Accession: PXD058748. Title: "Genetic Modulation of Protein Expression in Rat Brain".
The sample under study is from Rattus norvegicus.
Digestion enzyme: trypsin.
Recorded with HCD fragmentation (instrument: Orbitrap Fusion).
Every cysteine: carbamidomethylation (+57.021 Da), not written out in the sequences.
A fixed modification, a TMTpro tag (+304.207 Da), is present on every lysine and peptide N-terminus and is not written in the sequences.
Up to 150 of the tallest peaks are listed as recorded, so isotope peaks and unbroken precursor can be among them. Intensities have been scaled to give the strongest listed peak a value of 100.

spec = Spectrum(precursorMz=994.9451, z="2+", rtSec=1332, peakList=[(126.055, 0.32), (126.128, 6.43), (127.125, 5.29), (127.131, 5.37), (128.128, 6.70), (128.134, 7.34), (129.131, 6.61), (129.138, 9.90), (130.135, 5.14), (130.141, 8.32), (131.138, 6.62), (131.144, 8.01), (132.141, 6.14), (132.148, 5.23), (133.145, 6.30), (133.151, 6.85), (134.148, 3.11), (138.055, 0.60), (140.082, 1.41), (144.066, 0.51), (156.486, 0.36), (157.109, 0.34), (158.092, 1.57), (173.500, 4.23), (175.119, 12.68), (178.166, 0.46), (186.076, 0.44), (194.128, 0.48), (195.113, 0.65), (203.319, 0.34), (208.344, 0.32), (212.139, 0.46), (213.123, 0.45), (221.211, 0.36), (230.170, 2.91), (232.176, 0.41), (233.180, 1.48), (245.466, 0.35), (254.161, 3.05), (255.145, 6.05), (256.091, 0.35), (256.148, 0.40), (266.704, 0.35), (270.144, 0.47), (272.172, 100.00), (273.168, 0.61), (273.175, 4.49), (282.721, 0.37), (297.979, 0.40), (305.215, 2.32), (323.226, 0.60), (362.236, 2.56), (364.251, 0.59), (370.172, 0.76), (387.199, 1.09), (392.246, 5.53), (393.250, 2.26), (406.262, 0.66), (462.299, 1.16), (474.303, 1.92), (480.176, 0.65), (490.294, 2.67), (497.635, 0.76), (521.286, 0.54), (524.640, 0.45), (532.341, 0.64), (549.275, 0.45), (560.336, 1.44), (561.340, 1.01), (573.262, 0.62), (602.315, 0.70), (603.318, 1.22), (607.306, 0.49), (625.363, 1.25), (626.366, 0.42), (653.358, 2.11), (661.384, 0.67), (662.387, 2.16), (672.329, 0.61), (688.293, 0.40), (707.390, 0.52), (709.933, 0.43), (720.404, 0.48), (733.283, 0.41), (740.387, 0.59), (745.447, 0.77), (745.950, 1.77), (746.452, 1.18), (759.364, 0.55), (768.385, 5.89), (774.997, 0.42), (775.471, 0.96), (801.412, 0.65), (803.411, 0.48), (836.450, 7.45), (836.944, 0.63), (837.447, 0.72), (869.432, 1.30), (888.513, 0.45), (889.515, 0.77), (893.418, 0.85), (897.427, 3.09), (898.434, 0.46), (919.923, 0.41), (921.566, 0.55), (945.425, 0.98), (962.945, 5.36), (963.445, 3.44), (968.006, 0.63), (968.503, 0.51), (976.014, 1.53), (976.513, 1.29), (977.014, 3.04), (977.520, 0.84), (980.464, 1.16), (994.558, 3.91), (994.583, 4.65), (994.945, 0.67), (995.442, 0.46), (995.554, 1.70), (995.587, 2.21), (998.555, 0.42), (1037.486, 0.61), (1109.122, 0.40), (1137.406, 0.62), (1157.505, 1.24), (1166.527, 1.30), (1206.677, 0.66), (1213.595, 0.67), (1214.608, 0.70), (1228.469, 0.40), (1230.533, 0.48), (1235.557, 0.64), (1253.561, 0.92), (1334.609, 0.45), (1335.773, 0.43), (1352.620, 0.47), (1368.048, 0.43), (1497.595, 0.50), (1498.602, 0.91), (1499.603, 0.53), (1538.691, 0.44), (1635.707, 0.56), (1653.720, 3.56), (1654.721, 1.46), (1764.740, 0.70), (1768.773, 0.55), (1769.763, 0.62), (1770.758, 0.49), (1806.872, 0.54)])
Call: GQYDEM[Oxidation]GESVADDPR
Probability: 99%
Runners-up: -
Chemical formula: C75[13C]7H126N20[15N]2O33S
Precursor mass error: +0.1 ppm
Explained intensity: 75%
Protein match: Protein piccolo (Pclo, Q9JKS6)
Taxon: Rattus norvegicus
Precursor neutral mass: 1987.876 Da
Order taken from the database: G7-E8, A11-D12
Identified fragments: 175.119 (y1 +R); 272.172 (y2 +P); 387.199 (y3 +D); 573.262 (y5 +AD); 672.329 (y6 +V); 759.364 (y7 +S); 945.425 (y9 +GE); 362.236 (b1 +G); 490.294 (b2 +Q); 653.358 (b3 +Y); 768.385 (b4 +D); 897.427 (b5 +E); 1230.533 (b8 +M[Oxidation]GE); 157.109 (y1-18); 158.092 (y1-17); 254.161 (y2-18); 255.145 (y2-17); 370.172 (y3-17); 1157.505 (y11-64); 980.464 (b6-64); 1037.486 (b7-64); 1166.527 (b8-64); 1253.561 (b9-64); 1352.620 (b10-64); 1538.691 (b12-64); 1653.720 (b13-64); 462.299 (a2); 625.363 (a3); 740.387 (a4); 869.432 (a5); 962.945 (parent-64^2); 994.945 (parent^2); 305.215 (tag ion); 126.128 (tag reporter); 127.125 (tag reporter); 127.131 (tag reporter); 128.128 (tag reporter); 128.134 (tag reporter); 129.131 (tag reporter); 129.138 (tag reporter); 130.135 (tag reporter); 130.141 (tag reporter); 131.138 (tag reporter); 131.144 (tag reporter); 132.141 (tag reporter); 132.148 (tag reporter); 133.145 (tag reporter); 133.151 (tag reporter); 134.148 (tag reporter); 256.148 (y2-17+i); 273.175 (y2+i); 626.366 (a3+i); 898.434 (b5+i); 963.445 (parent-64^2+i); 995.442 (parent^2+i); 1654.721 (b13-64+i)